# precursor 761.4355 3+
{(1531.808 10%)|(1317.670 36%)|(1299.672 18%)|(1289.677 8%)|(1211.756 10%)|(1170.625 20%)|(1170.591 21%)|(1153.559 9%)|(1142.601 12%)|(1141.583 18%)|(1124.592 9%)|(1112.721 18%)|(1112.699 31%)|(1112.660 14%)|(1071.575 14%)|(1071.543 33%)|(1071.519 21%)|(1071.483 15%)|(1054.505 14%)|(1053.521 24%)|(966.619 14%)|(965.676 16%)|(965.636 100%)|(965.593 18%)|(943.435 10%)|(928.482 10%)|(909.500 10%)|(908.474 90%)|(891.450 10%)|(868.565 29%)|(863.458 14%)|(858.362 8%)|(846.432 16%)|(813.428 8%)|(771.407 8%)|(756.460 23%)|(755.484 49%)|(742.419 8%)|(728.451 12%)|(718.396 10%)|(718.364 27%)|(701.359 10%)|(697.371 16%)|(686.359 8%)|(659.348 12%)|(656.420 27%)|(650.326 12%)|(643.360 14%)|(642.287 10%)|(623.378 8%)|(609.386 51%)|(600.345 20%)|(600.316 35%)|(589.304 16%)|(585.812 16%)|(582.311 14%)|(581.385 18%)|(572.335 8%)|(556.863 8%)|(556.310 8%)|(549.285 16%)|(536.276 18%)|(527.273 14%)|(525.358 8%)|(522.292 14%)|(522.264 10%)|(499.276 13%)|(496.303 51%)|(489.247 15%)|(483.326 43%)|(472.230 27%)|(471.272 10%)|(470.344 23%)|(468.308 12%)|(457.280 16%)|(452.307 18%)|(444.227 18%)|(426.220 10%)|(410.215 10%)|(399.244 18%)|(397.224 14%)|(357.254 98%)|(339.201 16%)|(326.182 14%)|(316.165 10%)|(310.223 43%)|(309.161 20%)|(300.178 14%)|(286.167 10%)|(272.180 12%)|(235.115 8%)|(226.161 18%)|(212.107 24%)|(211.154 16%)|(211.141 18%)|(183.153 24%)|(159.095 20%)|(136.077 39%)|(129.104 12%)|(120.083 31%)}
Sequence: KPSWTPPNYVFPLVWIPLK, 99%
Modified residues: none | Molecular formula: C116H168N24O24 | Calculated monoisotopic mass: 2281.2663 Da | Precursor error: +8.0 ppm | Share of listed intensity explained: 55% | Protein: Uncharacterized protein (CHLRE_03g175500v5, A8IE17) | Stretches of unproven order: K1-P2, S3-W4, P7-N8, P17-K19
Labelled peaks: 120.08 [immonium F], 129.10 [y1-H2O+], 136.08 [immonium Y], 159.10 [immonium W], 212.11 [int. PN], 226.16 [b2+], 309.16 [int. PPN], 357.25 [y3+], 397.22 [int. WIP], 399.24 [int. LVW], 470.34 [y4+], 483.33 [y8++], 499.28 [b4+], 527.27 [b9-H2O++], 536.28 [b9++], 556.86 [y9++], 582.31 [b5-H2O+], 585.81 [b10++], 600.32 [b5+], 609.39 [int. PLVWI], 650.33 [b11-H2O++], 656.42 [y5+], 659.35 [b11++], 697.37 [b6+], 718.36 [int. PPNYVF], 755.48 [y6+], 868.57 [y7+], 891.45 [b8-NH3+], 908.47 [b8+], 965.64 [y8+], 1053.52 [b9-H2O+], 1054.51 [b9-NH3+], 1071.52 [b9+], 1112.70 [y9+], 1153.56 [b10-NH3+], 1170.59 [b10+], 1211.76 [y10+], 1289.68 [a11+], 1299.67 [b11-H2O+], 1317.67 [b11+]

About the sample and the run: The analysed material came from Chlamydomonas reinhardtii. Cells lysed and labelled with N-propargylmaleimide, click-conjugated to DADPS biotin-azide, streptavidin enriched, on-resin trypsin digestion, acid-cleaved elution, SPE desalted; nanoACQUITY UPLC with TripleTOF 5600 analysis. Sample conditions: strain: CC-2895 6145c mt-; genotype: wild type; material: cells; medium: Tris-acetate-phosphate (TAP); time: mid-log phase; treatment: N-propargylmaleimide labelling. Protease used: trypsin. The experiment used TripleTOF 5600 as its mass spectrometer.